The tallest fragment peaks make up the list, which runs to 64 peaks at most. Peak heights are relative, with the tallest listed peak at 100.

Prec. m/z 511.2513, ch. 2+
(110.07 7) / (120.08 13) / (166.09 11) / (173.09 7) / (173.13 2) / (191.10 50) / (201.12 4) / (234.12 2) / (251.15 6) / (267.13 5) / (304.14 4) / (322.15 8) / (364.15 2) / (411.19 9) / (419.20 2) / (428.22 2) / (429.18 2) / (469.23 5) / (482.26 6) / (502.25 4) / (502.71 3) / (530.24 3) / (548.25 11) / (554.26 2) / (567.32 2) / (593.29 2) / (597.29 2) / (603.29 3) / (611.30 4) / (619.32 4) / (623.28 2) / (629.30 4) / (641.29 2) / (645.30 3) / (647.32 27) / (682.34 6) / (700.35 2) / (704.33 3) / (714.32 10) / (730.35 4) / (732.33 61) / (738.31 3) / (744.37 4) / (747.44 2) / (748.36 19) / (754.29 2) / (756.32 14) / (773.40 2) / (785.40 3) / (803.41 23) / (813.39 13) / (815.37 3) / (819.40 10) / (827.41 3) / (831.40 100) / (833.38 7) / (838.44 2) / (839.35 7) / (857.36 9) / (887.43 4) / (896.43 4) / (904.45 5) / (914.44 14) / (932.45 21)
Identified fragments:
mz,ion
191.10,y2
700.35,y7
322.15,b3
419.20,b4
603.29,b6
732.33,b7
831.40,b8
932.45,b9
173.09,y2-18
682.34,y7-18
819.40,y8-18
304.14,b3-18
714.32,b7-18
813.39,b8-18
914.44,b9-18
704.33,a7
803.41,a8
904.45,a9
502.25,precursor-18^2
173.13,internal-VT-28
201.12,internal-VT
411.19,internal-PPSE
611.30,internal-PPSEVT
645.30,internal-PHPPSE
110.07,immonium H
Ranking: {"SPHPPSEVTA": "very high, 99%"}
Mods: none | Error: +0.4 ppm | Share of listed intensity explained: 64% | Backbone bonds with an ion: 6 of 9 | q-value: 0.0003 | Source protein: E3 ubiquitin-protein ligase makorin-2 (MKRN2, Q9H000) | Location: 80-89 | Observed mass: 1020.488 Da | Order taken from the database: S1-H3, P5-S6
Likely also present: IHSESSDTF, 2+, precursor 511.73. Ions: y1 166.09, b2 251.15, y2 267.13, b5 554.26, b6 641.29, b7 756.32, b8 857.36

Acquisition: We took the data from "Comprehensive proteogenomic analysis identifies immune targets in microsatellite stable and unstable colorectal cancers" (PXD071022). Biological source: Homo sapiens. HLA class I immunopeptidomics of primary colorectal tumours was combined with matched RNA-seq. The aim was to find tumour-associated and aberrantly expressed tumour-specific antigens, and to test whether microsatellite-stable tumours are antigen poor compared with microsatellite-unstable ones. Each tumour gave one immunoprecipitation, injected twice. Sample details: material: primary tumor tissue (colon); clinical group: colorectal adenocarcinoma; extract: HLA class I peptides (W6/32 immunoprecipitation). The peptides were analyzed without enzymatic digestion. The mass spectrometer was Orbitrap Ascend.